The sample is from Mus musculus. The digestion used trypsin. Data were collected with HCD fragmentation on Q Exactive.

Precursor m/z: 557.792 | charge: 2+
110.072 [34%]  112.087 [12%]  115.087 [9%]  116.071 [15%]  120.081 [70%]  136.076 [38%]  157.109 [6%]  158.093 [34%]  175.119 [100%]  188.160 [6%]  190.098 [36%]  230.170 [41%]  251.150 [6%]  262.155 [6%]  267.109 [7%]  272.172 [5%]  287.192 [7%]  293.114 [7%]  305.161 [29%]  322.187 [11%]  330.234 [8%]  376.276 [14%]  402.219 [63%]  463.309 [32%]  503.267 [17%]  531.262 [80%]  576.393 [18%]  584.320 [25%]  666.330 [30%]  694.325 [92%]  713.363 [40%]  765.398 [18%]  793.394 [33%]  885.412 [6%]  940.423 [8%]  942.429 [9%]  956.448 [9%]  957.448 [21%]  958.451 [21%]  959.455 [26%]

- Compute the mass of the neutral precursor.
  1113.569 Da = 2 × (m/z − 1.00728).

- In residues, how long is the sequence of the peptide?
  Residues: 7.

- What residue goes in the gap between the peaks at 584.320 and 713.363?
  With a residue mass of 129.043, glutamate (E) matches the gap of 129.043.

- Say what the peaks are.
  175.119 is y1, 322.187 is y2, 584.320 is y4, 713.363 is y5, 287.192 is b1, 402.219 is b2, 531.262 is b3, 694.325 is b4, 793.394 is b5, 157.109 is y1-H2O, 158.093 is y1-NH3, 305.161 is y2-NH3, 503.267 is a3, 666.330 is a4, 765.398 is a5, 293.114 is int. EY, 112.087 is R-NH3 immonium, 120.081 is F immonium, 136.076 is Y immonium, 230.170 is intact tag

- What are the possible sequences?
  (+229.16)-GN(+0.98)EYVFR (99%)